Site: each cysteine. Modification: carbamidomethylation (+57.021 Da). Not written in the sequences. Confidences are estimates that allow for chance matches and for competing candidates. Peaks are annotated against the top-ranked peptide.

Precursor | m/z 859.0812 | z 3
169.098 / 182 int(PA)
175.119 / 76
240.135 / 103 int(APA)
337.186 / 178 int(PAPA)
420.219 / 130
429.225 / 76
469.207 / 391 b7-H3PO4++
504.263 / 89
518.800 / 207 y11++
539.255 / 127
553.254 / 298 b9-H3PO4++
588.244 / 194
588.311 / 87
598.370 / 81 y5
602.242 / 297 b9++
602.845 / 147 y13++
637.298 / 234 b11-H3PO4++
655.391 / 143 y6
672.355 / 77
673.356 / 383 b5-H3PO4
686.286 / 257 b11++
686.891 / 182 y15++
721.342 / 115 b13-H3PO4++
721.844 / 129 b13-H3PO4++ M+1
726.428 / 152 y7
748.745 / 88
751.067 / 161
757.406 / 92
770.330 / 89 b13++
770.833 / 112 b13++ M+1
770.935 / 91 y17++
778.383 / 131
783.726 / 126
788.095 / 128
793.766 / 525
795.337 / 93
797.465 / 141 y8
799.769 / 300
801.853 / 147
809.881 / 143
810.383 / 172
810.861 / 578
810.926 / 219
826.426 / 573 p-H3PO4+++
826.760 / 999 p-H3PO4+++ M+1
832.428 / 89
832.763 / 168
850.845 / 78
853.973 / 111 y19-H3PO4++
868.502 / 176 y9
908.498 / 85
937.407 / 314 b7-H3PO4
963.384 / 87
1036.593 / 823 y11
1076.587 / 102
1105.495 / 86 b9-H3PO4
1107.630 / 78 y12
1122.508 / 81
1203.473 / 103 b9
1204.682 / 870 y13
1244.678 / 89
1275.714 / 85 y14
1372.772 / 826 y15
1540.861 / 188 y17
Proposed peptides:
  YRQRS(+79.97)PS(+79.97)PAPAPAPAAAAGPPTRK 99%
Modified residues: phosphorylation on S5 and phosphorylation on S7; Chemical formula: C106H173N35O36P2; Calculated mass: 2574.2258 Da; Error: -1.6 ppm; Share of listed intensity explained: 67%; Bond coverage: 11 of 23

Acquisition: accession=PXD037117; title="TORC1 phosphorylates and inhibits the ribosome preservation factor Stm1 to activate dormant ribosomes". Organisms in this study: Saccharomyces cerevisiae and Homo sapiens. The sample: extract: phosphopeptides (Fe(III)-IMAC enrichment). For these measurements the instrument was Orbitrap Fusion Lumos.